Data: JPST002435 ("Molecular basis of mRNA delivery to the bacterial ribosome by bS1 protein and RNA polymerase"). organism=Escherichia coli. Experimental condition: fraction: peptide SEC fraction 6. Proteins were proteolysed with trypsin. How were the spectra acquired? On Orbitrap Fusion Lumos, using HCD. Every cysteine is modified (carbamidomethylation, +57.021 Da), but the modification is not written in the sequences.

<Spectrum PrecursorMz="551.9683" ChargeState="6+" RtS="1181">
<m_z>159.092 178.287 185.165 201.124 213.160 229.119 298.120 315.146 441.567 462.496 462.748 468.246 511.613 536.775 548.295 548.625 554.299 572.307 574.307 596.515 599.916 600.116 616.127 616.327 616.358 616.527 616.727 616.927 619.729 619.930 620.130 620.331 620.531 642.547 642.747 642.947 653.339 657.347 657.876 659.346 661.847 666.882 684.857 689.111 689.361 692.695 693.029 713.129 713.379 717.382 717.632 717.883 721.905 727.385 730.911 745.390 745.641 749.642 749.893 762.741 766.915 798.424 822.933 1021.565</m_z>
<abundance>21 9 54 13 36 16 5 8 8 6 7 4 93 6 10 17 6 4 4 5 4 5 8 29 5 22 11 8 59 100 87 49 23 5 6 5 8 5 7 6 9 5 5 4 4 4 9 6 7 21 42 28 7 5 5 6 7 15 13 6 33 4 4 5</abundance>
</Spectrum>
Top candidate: VIVELQTHTPLTQWQPLHIHHAASHVTGR
P(correct): 90%
Alternatives: none close
Mods: none
Chemical formula: C149H232N46O40
Theoretical neutral mass: 3305.7534 Da
Intensity explained: 36%
Bonds covered: 12 of 28
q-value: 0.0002
Protein: Selenocysteine-specific elongation factor (selB, P14081)
Measured neutral mass: 3305.766 Da
Fragment matches:
159.092 imm(W)
185.165 a2
213.160 b2
441.567 y12(3+)
468.246 y9(2+)
511.613 y14(3+)
536.775 y10(2+)
554.299 y15(3+)
616.327 y16(3+)
616.358 b11(2+)
653.339 y12-NH3(2+)
657.876 b12-H2O(2+)
661.847 y12(2+)
666.882 b12(2+)
692.695 y18(3+)
693.029 y18(3+)+i
721.905 b13-H2O(2+)
727.385 y7
730.911 b13(2+)
762.741 y20(3+)
766.915 y14(2+)
798.424 y8
1021.565 b9